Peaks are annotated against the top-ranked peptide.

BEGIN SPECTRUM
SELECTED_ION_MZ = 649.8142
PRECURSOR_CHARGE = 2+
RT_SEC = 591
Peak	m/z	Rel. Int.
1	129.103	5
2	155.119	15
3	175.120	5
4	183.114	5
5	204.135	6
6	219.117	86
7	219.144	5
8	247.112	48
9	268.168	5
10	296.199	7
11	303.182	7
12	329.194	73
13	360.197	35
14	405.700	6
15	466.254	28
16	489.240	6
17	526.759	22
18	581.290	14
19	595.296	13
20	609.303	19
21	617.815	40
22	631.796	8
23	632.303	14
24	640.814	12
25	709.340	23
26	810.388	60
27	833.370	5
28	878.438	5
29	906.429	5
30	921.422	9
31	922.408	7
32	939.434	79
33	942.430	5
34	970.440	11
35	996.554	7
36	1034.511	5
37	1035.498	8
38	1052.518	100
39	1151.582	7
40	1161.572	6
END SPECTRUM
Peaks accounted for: {"y9": 1052.518, "a2": 219.117, "y8": 939.434, "y3": 329.194, "y7": 810.388, "b2": 247.112, "precursor-CH4SO 2+": 617.815, "b3": 360.197, "y4": 466.254, "y6": 709.340, "y9 2+": 526.759, "y5": 595.296, "precursor-H2O 2+": 640.814, "b8": 970.440, "y8-H2O": 921.422, "y9-NH3": 1035.498, "b3-CH4SO": 296.199, "y8-NH3": 922.408, "y10": 1151.582, "b4": 489.240, "y7 2+": 405.700, "y1": 175.120, "b7": 833.370, "b2-CH4SO": 183.114, "b8-CH4SO": 906.429, "y9-H2O": 1034.511}
Peptide: M[Oxidation]VLETNEHPGR - near certain
Modified residues: oxidation on M1; Backbone bonds with an ion: 9 of 10; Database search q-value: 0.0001; From protein: Pyrroline-5-carboxylate reductase (proC, A0A1M6CFV4); Stretches of unproven order: P9-G10

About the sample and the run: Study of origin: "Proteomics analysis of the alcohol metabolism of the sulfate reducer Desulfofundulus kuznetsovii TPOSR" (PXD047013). The sample analysed here came from Desulfofundulus sp. TPOSR. Experimental condition: strain: TPOSR (DSM 110707); genome: GCF_011393055.1; material: cells; treatment: lactate (20 mM) as electron donor; time: mid-exponential phase. Proteins were proteolysed with trypsin. Instrument used: Orbitrap Exploris 480. Fragmentation used: HCD.